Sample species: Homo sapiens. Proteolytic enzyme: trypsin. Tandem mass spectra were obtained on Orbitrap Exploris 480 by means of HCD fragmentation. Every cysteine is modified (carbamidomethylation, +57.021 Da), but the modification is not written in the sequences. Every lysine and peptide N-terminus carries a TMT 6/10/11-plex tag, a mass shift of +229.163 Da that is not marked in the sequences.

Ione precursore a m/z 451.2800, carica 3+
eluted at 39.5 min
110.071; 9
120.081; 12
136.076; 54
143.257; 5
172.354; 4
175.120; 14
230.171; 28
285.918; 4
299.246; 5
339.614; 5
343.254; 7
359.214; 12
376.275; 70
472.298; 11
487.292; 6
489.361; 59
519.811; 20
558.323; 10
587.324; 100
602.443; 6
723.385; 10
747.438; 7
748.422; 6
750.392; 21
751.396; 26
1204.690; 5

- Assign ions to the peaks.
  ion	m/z
y1 +K	376.28
y2 +I	489.36
y3 +L	602.44
b1 +E	359.21
b2 +L	472.30
b3 +D	587.32
b4 +Y	750.39
imm. Y	136.08
whole tag	230.17

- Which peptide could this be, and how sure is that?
  ELDYLIK 0.99